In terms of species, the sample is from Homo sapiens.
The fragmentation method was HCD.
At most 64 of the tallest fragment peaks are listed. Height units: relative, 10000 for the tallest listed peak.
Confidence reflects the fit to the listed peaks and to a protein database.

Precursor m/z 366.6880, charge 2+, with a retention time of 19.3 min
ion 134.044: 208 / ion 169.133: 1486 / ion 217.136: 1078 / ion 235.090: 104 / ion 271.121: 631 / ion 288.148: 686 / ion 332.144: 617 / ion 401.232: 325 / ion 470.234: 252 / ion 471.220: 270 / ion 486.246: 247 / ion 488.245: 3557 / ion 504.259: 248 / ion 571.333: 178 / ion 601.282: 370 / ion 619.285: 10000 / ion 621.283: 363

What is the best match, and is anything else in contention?
IMRPTD
Confidence: 0.99

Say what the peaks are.
134.04 (y1) | 217.14 (a2) | 235.09 (y2) | 288.15 (int MR) | 332.14 (y3) | 401.23 (b3) | 470.23 (y4-H2O) | 471.22 (y4-NH3) | 486.25 (int MRPT) | 488.25 (y4) | 619.29 (y5)

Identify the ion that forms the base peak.
The peak at m/z 619.285 belongs to y5, i.e. the last 5 residues (MRPTD), charge 1+.

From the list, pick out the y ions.
y1, y2, y3, y4 and y5.

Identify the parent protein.
Serine/threonine-protein phosphatase PP1-alpha catalytic subunit (PPP1CA, P62136), residues 189 to 194; it is shared, with other genes numbering 2.

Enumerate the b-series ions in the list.
b3.